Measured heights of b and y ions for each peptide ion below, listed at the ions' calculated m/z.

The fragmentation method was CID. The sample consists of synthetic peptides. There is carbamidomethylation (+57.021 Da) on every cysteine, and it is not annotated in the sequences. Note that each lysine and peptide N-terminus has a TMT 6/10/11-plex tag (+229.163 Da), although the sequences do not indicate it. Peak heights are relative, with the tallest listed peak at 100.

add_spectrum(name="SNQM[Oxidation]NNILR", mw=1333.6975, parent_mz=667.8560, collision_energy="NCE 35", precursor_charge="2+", mz=[288.203,317.202,401.287,431.245,452.737,509.759,515.330,559.304,629.373,706.339,776.408,820.382,904.467,934.425,1018.510,1047.509,1160.593], i=[18,45,23,41,5,18,32,55,41,23,18,18,18,41,27,59,100], assignment=["y2","b1","y3","b2","y7²⁺","y8²⁺","y4","b3","y5","b4","y6","b5","y7","b6","y8","b7","b8"])

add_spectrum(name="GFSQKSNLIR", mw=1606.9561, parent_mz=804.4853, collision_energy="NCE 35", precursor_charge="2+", mz=[287.192,288.203,301.685,401.287,434.260,480.314,503.808,515.330,521.292,544.343,547.324,587.859,602.362,604.345,649.351,661.393,717.429,959.620,1006.609,1087.678,1093.641,1174.711,1207.684,1320.768,1321.779,1433.852], i=[9,6,3,3,12,2,8,10,12,8,3,9,17,24,11,75,100,11,7,18,8,19,10,21,23,80], assignment=["b1","y2","y5²⁺","y3","b2","y6²⁺","b5²⁺","y4","b3","y7²⁺","b6²⁺","y8²⁺","y5","b7²⁺","b4","y9²⁺","b9²⁺","y6","b5","y7","b6","y8","b7","b8","y9","b9"])

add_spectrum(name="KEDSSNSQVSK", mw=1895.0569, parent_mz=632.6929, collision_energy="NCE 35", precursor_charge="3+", mz=[294.218,345.721,358.739,376.276,389.237,416.252,446.258,459.768,463.308,489.775,503.284,533.291,560.306,562.376,587.428,590.804,603.822,655.325,667.851,690.435,716.471,717.385,760.901,777.467,831.498,891.510,918.530,978.542,1005.562,1065.574,1119.605,1180.601], i=[3,2,8,33,1,100,2,6,49,4,9,5,28,37,9,3,32,2,45,11,3,42,9,11,4,6,2,5,2,30,4,3], assignment=["b1²⁺","y4²⁺","b2²⁺","y1","y5²⁺","b3²⁺","y6²⁺","b4²⁺","y2","y7²⁺","b5²⁺","y8²⁺","b6²⁺","y3","b1","y9²⁺","b7²⁺","y10²⁺","b8²⁺","y4","b2","b9²⁺","b10²⁺","y5","b3","y6","b4","y7","b5","y8","b6","y9"])

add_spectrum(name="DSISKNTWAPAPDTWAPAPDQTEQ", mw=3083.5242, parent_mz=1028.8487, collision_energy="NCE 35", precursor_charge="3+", mz=[345.197,552.327,602.851,695.890,717.305,731.409,779.935,788.342,815.454,885.395,921.494,956.432,972.017,989.603,1065.057,1100.576,1142.511,1149.102,1184.620,1243.559,1270.616,1290.660,1354.690,1405.214,1455.639,1461.810,1469.735,1623.729,1694.766], i=[1,1,2,19,13,36,1,1,26,39,6,20,5,1,36,100,2,2,39,1,4,1,3,3,5,2,4,7,5], assignment=["b1","b6²⁺","b7²⁺","b8²⁺","y6","b9²⁺","b10²⁺","y7","b11²⁺","y8","b13²⁺","y9","b14²⁺","b5","b15²⁺","b16²⁺","y10","b17²⁺","b18²⁺","y11","y21²⁺","b20²⁺","b21²⁺","b22²⁺","y13","b9","b23²⁺","y15","y16"])

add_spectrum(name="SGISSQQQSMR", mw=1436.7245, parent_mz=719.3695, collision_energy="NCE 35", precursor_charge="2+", mz=[306.159,317.202,374.224,389.187,393.191,432.703,476.219,487.308,521.250,532.761,561.272,574.340,649.309,661.372,777.367,789.430,864.399,917.489,951.431,1045.548,1064.515,1121.537,1132.580,1263.620], i=[4,19,36,1,11,7,2,76,11,5,5,45,25,34,24,49,36,45,100,36,14,46,23,29], assignment=["y2","b1","b2","y6²⁺","y3","y7²⁺","y8²⁺","b3","y4","y9²⁺","y10²⁺","b4","y5","b5","y6","b6","y7","b7","y8","b8","y9","y10","b9","b10"])

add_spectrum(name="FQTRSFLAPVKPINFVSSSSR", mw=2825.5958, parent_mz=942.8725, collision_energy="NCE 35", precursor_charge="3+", mz=[349.183,377.239,436.215,498.777,505.297,523.247,555.319,590.837,606.345,622.315,639.364,688.898,725.914,762.446,769.384,775.449,823.975,849.478,859.494,867.527,883.427,916.053,972.595,989.570,996.511,1029.617,1033.086,1093.564,1103.151,1109.630,1111.136,1152.685,1161.660,1180.668,1196.201,1225.689,1239.717,1277.720,1283.233,1326.749,1376.789,1450.822,1549.890,1646.943,1717.980,1734.047], i=[2,3,1,2,4,5,6,11,2,5,4,8,18,5,9,2,44,3,27,100,13,14,8,5,5,10,6,67,13,7,4,19,3,30,5,10,2,1,3,37,9,7,2,7,2,2], assignment=["y3","b1","y4","b6²⁺","b2","y5","b7²⁺","b8²⁺","b3","y6","b9²⁺","b10²⁺","y11²⁺","b4","y7","y12²⁺","y13²⁺","b5","y14²⁺","b11²⁺","y8","b12²⁺","b13²⁺","y16²⁺","y9","b14²⁺","y17²⁺","y10","b15²⁺","b7","y18²⁺","b16²⁺","y19²⁺","b8","b17²⁺","y20²⁺","b18²⁺","b9","b19²⁺","b20²⁺","b10","y11","y12","y13","y14","b11"])

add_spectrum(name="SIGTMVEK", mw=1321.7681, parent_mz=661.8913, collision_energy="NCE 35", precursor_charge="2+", mz=[317.202,376.276,430.286,447.252,487.308,505.318,588.355,604.387,719.396,735.427,818.464,836.475,893.496,947.507,1006.580], i=[58,97,45,13,42,52,48,52,42,42,42,32,100,71,45], assignment=["b1","y1","b2","y6²⁺","b3","y2","b4","y3","b5","y4","b6","y5","y6","b7","y7"])